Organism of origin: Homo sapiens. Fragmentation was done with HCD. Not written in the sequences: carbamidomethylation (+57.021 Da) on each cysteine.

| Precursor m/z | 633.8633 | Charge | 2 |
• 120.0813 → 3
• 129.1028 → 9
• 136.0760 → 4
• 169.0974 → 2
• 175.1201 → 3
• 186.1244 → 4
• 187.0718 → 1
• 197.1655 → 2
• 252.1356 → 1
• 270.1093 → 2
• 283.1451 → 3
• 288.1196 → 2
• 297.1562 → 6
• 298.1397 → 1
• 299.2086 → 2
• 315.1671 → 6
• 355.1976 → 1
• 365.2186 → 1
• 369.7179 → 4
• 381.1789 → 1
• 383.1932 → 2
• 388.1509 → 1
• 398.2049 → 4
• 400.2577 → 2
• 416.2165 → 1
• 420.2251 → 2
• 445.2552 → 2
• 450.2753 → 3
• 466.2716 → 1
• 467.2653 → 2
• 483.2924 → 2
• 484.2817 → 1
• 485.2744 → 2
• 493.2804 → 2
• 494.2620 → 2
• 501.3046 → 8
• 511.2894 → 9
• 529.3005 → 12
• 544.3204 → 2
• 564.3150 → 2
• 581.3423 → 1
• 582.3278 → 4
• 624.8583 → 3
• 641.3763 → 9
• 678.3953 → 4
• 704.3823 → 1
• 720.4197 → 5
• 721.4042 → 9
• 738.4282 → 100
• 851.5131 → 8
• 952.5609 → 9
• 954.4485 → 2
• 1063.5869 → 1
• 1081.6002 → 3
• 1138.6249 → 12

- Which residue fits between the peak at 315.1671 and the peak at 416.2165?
  The peaks are 101.0494 apart, matching threonine (T) with residue mass 101.0477.

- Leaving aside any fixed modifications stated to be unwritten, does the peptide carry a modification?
  No reportable modification.

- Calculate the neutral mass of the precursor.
  Evaluating 2 × (m/z − 1.00728) gives 1265.712 Da.

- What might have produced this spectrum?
  KGETLPPVGVNR
Match confidence: secure

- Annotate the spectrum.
  - b2-NH3, 169.0974
- y1, 175.1201
- b2, 186.1244
- int(GE), 187.0718
- int(GET-H2O), 270.1093
- int(GET), 288.1196
- b3-H2O, 297.1562
- b3-NH3, 298.1397
- b3, 315.1671
- y7++, 369.7179
- b4-H2O, 398.2049
- b4, 416.2165
- y4, 445.2552
- int(PPVGV), 450.2753
- int(PVGVN), 467.2653
- a5, 501.3046
- b5-H2O, 511.2894
- b5, 529.3005
- y5, 544.3204
- int(PPVGVN), 564.3150
- prec-H2O++, 624.8583
- y6, 641.3763
- y7-NH3, 721.4042
- y7, 738.4282
- y8, 851.5131
- y9, 952.5609
- y10-H2O, 1063.5869
- y10, 1081.6002
- y11, 1138.6249

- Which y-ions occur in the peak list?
  y1, y4, y5, y6, y7, y8, y9, y10 and y11.

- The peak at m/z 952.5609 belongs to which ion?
  The ion observed at m/z 952.5609 is y9. It represents the last 9 residues (TLPPVGVNR), charge 1+.

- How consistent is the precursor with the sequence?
  theoretical_mz=633.8619; error=+2.3 ppm.